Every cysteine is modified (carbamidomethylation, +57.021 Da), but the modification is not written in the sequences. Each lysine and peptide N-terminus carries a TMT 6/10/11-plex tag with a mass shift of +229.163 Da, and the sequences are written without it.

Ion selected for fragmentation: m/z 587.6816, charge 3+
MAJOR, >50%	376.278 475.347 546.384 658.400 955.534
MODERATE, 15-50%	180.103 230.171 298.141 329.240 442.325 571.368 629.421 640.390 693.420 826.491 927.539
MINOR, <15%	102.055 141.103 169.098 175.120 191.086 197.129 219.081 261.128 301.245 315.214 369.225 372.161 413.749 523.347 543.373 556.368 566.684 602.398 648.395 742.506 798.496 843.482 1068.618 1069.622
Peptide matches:
1. VLESPAELM(ox)AVK (prob. 0.99)
Monoisotopic mass: 1760.0160 Da
Mass error: +4.0 ppm
Backbone bonds with an ion: 10 of 11
Taxon: Desulfitobacterium hafniense
Precursor neutral mass: 1760.023 Da
Explained peaks: Imm-E 102.06 | int PA-28 141.10 | int PA 169.10 | int M(ox)A-28 191.09 | int M(ox)A 219.08 | tag ion 230.17 | int LM(ox) 261.13 | int PAE 298.14 | a1 301.25 | b1 329.24 | y1 376.28 | b2 442.33 | y2 475.35 | a3 543.37 | y3 546.38 | b3 571.37 | y4-64 629.42 | b4-18 640.39 | b4 658.40 | y4 693.42 | y5-64 742.51 | a6 798.50 | b6 826.49 | a7 927.54 | b7 955.53 | b8 1068.62 | b8 isotope 1069.62

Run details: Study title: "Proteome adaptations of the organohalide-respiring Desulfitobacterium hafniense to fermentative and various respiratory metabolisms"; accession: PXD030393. Sample species: Desulfitobacterium hafniense DCB-2. Sample conditions: strain: DCB-2; material: cells; extract: OFF-Gel peptide fraction; fraction: 02. Digestion of the proteins employed trypsin. Precursors were fragmented using HCD; instrument: Orbitrap Fusion Lumos.